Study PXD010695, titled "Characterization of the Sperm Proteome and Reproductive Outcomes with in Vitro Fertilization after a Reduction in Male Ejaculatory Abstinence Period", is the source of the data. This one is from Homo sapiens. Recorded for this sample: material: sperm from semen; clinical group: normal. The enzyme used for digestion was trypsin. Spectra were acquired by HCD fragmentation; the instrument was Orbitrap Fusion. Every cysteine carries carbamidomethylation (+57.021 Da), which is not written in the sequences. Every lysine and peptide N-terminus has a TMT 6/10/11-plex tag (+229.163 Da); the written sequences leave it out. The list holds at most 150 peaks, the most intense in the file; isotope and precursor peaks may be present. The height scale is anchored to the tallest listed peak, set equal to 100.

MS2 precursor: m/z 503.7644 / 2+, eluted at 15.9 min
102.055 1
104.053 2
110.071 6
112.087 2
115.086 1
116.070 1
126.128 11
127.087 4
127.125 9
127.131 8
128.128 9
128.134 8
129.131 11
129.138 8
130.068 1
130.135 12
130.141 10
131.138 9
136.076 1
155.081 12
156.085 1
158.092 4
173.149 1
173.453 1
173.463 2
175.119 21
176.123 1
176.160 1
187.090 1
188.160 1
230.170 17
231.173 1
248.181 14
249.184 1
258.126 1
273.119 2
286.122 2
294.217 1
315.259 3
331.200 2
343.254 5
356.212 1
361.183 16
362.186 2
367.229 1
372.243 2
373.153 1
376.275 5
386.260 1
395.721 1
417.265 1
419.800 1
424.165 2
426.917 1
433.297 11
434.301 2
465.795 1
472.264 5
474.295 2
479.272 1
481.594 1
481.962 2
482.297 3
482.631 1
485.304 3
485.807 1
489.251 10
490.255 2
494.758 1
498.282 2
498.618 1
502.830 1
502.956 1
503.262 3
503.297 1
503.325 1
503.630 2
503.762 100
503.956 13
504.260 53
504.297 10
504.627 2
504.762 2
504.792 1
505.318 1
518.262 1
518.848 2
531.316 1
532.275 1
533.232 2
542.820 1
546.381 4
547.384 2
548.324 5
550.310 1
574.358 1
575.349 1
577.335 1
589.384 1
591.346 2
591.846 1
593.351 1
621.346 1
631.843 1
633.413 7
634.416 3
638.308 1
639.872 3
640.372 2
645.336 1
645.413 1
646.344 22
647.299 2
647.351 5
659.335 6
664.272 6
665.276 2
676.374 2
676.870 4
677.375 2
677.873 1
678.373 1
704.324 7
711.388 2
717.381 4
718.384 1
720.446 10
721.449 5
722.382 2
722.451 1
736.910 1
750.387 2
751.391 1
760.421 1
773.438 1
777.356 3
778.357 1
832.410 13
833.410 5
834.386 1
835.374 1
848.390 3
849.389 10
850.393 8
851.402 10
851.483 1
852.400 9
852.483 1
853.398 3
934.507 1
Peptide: IMGDADR (confident, 99%)
Chemical formula: C38[13C]4H72N11[15N]O14S; Matched intensity: 56%; Backbone bonds with an ion: 6 of 6; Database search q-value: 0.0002; Protein's organism: Homo sapiens
Interpreted peaks:
104.05 imm(M)
112.09 imm(R-17)
126.13 reporter ion
127.13 reporter ion
127.13 reporter ion
128.13 reporter ion
128.13 reporter ion
129.13 reporter ion
129.14 reporter ion
130.14 reporter ion
130.14 reporter ion
131.14 reporter ion
158.09 y1-17
175.12 y1
176.12 y1 isotope
230.17 tag ion
231.17 tag ion isotope
273.12 y2-17
315.26 a1
343.25 b1
361.18 y3
362.19 y3 isotope
474.30 b2
494.76 precursor-18(2+)
503.76 precursor(2+)
504.26 precursor(2+) isotope
504.76 precursor(2+) 2nd isotope
531.32 b3
533.23 y5
646.34 b4
647.35 b4 isotope
664.27 y6
665.28 y6 isotope
717.38 b5
718.38 b5 isotope
832.41 b6
833.41 b6 isotope